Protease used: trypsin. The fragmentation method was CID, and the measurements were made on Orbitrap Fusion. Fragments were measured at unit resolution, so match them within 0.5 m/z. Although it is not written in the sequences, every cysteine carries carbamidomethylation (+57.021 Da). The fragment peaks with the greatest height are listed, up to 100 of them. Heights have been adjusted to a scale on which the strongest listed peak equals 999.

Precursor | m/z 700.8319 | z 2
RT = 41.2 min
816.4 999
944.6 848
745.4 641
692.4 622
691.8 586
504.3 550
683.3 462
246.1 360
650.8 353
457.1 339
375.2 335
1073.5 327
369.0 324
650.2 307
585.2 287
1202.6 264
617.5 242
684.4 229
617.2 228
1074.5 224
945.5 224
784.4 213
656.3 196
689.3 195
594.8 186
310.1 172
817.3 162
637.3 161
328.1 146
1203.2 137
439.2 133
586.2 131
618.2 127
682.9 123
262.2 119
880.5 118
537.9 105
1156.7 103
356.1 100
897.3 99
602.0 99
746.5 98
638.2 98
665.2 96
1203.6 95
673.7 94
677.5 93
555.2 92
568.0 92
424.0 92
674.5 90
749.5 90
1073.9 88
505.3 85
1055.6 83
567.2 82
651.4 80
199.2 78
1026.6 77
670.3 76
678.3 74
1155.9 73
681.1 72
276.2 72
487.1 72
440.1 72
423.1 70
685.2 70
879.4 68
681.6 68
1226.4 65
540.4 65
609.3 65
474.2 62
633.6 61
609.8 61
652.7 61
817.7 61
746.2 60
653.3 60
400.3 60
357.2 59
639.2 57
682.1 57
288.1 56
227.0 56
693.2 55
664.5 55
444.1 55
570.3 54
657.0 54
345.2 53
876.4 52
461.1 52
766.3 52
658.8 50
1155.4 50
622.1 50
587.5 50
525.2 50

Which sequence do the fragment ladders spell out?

A neutral mass of 1399.649 Da follows from the precursor at m/z 700.8319 with charge 2+.

y series (read from the C-terminus; start 19.018, water plus a proton):
y2 246.1: +227.1 = a gap that could be A + R, or K/Q + V, or L/I + N
y3 375.2: +129.1 = E
y4 504.3: +129.1 = E
y6 745.4: +241.1 = a gap that could be K/Q + L/I
y7 816.4: +71.0 = A
y8 944.6: +128.2 = K/Q
y9 1073.5: +128.9 = E
y10 1202.6: +129.1 = E
From the last y ion to the intact peptide (MH+): 198.1 = a gap that could be P + T, or V + V

b series, read from the N-terminus, beginning at a proton (1.007):
b2 199.2: +198.2 = a gap that could be P + T, or V + V
b3 328.1: +128.9 = E
b4 457.1: +129.0 = E
b5 585.2: +128.1 = K/Q
b6 656.3: +71.1 = A
b7 784.4: +128.1 = K/Q
b9 1026.6: +242.2 = a gap that could be E + L/I, or K/Q + N
b10 1155.4: +128.8 = E
b11 1226.4: +71.0 = A
Between the last b ion and the whole peptide (MH+ - H2O): 156.2 = R

Across the two ladders, b 784.4 to the complement of y 504.3: 113.0 = L/I

Combined: [198.2 Da]EE(K/Q)A(K/Q)LEEAR. These steps give only the mass of each gap. Mass does not tell L from I, so L stands for either.

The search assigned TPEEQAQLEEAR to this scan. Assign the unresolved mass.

Gap 198.2 -> TP (198.100)
Calculated mass 1399.658 Da; observed 1399.649 Da.

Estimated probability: 99%
Assignments:
- 199.2: b2
- 246.1: y2
- 310.1: b3-H2O
- 328.1: b3
- 375.2: y3
- 439.2: b4-H2O
- 457.1: b4
- 487.1: y4-NH3
- 504.3: y4
- 505.3: y4 isotope
- 567.2: b5-H2O
- 585.2: b5
- 586.2: b5 isotope
- 602.0: y10²⁺
- 650.8: y11²⁺
- 656.3: b6
- 691.8: p-H2O²⁺
- 745.4: y6
- 746.2: y6 isotope
- 766.3: b7-H2O
- 784.4: b7
- 816.4: y7
- 817.3: y7 isotope
- 879.4: b8-H2O
- 880.5: b8-NH3
- 944.6: y8
- 945.5: y8 isotope
- 1026.6: b9
- 1073.5: y9
- 1155.4: b10
- 1202.6: y10
- 1226.4: b11